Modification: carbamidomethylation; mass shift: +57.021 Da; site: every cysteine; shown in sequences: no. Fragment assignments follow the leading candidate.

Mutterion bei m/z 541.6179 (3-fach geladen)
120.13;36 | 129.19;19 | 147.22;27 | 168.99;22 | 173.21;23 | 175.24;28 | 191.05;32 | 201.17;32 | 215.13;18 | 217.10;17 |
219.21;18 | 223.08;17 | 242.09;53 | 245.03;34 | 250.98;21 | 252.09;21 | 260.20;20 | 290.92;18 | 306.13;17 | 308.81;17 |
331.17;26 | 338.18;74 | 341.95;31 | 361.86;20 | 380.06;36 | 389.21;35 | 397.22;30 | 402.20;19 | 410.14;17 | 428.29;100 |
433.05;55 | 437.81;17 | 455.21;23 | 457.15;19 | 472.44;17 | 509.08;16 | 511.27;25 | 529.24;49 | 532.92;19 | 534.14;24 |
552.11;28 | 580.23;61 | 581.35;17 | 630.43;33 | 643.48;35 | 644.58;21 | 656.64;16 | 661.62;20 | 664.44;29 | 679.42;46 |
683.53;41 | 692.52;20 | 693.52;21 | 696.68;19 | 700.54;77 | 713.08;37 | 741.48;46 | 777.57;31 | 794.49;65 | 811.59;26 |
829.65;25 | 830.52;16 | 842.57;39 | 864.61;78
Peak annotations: 147.22: y1, 173.21: a2, 201.17: b2, 260.20: y2, 290.92: b5^2+, 338.18: b3, 428.29: y4, 529.24: y5, 580.23: b5, 581.35: b5 iso1, 643.48: y6 or y12^2+, 679.42: b6, 700.54: y7, 794.49: b7
Best hit: TVHLEVDEGNTPALK, probability 99%
Modified residues: none
Molecular formula: C70H115N19O25
Matched intensity: 32%
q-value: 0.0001
Precursor neutral mass: 1621.832 Da
Stretches of unproven order: T1-V2, L4-E5, G9-N10, P12-A13

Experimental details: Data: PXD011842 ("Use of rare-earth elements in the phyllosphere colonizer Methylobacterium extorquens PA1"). Sample source (organism): Methylorubrum extorquens PA1. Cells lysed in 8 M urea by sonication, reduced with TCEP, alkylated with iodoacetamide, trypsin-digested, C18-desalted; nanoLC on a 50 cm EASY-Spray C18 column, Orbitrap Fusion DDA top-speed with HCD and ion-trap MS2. The digestion used trypsin. Acquisition: HCD on Orbitrap Fusion. Expect fragment mass errors of up to 0.5 m/z.